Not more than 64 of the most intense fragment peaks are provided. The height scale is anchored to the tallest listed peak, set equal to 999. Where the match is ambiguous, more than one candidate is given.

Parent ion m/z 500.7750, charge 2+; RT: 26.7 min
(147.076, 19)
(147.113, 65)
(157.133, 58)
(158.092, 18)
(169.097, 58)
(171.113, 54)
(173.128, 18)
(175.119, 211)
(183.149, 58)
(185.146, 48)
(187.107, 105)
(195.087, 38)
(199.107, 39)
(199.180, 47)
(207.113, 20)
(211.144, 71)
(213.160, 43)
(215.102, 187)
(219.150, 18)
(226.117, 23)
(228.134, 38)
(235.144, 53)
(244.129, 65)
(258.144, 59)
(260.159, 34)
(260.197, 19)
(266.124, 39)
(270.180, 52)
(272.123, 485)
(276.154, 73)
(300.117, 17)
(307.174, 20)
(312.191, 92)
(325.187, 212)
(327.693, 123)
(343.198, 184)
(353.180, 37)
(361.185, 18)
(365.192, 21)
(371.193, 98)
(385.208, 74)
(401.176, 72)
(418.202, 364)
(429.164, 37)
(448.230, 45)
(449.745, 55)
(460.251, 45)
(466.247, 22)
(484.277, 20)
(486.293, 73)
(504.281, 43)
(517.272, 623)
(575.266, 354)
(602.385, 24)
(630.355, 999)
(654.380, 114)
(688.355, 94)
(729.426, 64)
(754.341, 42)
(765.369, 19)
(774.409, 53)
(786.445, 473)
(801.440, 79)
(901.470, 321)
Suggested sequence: VDGVIVGADR
Estimated confidence: near certain
Next best: none
Elemental formula: C42H73N13O15 | Calculated mass: 999.5349 Da | Precursor mass error: +0.5 ppm | Bonds covered: 8 of 9 | Neutral mass: 999.535 Da
Ions assigned: 158.092 -> y1-NH3 | 175.119 -> y1 | 187.107 -> a2 | 213.160 -> VI internal | 215.102 -> b2 | 228.134 -> VGA internal | 244.129 -> a3 | 270.180 -> GVI internal | 272.123 -> b3 | 343.198 -> a4 | 353.180 -> b4-H2O | 361.185 -> y3 | 371.193 -> b4 | 385.208 -> y8-NH3^2 | 401.176 -> y4-NH3 | 418.202 -> y4 | 484.277 -> b5 | 517.272 -> y5 | 630.355 -> y6 | 729.426 -> y7 | 786.445 -> y8 | 901.470 -> y9

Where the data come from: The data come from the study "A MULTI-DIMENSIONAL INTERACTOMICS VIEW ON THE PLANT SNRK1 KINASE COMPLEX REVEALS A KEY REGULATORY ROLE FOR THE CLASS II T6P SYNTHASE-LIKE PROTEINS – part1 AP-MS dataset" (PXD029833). Species of origin: Arabidopsis thaliana. The study maps the protein interaction landscape of the plant SnRK1 kinase complex in Arabidopsis. This part holds affinity purification–mass spectrometry runs of GSrhino-tagged SnRK1 subunits and interactors, expressed in cell cultures or seedlings, with some experiments using DSP cross-linking or digitonin. Proteolysis was carried out with trypsin.